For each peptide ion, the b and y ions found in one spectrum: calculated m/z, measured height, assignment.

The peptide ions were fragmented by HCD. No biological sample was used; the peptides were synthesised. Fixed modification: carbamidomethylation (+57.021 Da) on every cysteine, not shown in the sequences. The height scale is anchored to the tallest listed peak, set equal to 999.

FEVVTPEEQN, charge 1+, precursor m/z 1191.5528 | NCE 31
133.061	122	y1
261.119	136	y2
277.118	490	b2
376.187	372	b3
390.162	96	y3
475.255	82	b4
576.303	79	b5
616.257	999	y5
717.305	200	y6

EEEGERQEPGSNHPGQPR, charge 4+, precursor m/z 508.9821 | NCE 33
175.119	17	y1
259.092	40	b2
272.172	63	y2
277.656	190	y5²⁺
346.185	61	y6²⁺
349.509	173	y10³⁺
400.230	20	y3
403.207	13	y7²⁺
446.723	58	y8²⁺
457.252	76	y4
475.234	203	y9²⁺
487.243	119	y13³⁺
523.760	999	y10²⁺
530.257	58	y14³⁺
549.265	418	y15³⁺
554.305	732	y5
592.279	423	y16³⁺
635.293	74	y17³⁺
691.363	59	y6
730.300	20	b6
805.406	15	y7
949.460	24	y9
1084.454	32	b9

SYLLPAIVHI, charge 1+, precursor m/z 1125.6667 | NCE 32
251.103	361	b2
269.161	999	y2
364.187	938	b3
368.229	384	y3
477.271	225	b4
645.361	375	b6
649.403	825	y6
758.445	265	b7
762.487	96	y7
857.513	160	b8
994.572	326	b9

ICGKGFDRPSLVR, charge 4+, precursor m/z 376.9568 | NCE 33
175.119	181	y1
274.122	6	b2
274.187	25	y2
286.182	27	y5²⁺
331.143	3	b3
364.232	241	y6²⁺
387.271	23	y3
392.228	27	y10³⁺
411.235	33	y11³⁺
421.746	72	y7²⁺
444.236	2	b12³⁺
459.238	129	b4
464.579	296	y12³⁺
474.303	43	y4
495.280	104	y8²⁺
523.791	999	y9²⁺
559.774	20	b10²⁺
571.356	223	y5
587.838	177	y10²⁺
616.349	262	y11²⁺
727.457	3	y6

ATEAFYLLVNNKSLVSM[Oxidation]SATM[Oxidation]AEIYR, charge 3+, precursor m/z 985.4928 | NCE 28
173.092	288	b2
175.119	355	y1
302.135	441	b3
338.182	673	y2
373.172	687	b4
450.218	94	y7²⁺
451.266	454	y3
520.240	647	b5
580.309	356	y4
646.286	273	y11²⁺
651.346	368	y5
683.304	405	b6
695.821	94	y12²⁺
726.380	218	b13²⁺
782.922	95	b14²⁺
796.388	449	b7
798.381	408	y6
859.926	131	y15²⁺
899.429	873	y7
909.472	312	b8
916.948	137	y16²⁺
970.466	472	y8
973.969	602	y17²⁺
1008.540	259	b9
1023.503	915	y18²⁺
1057.498	859	y9
1080.045	817	y19²⁺
1136.587	832	y20²⁺
1204.534	277	y10
1218.119	688	y21²⁺
1291.566	999	y11
1390.634	240	y12
1451.753	156	b13
1564.837	179	b14
1590.750	162	y14
1663.905	135	b15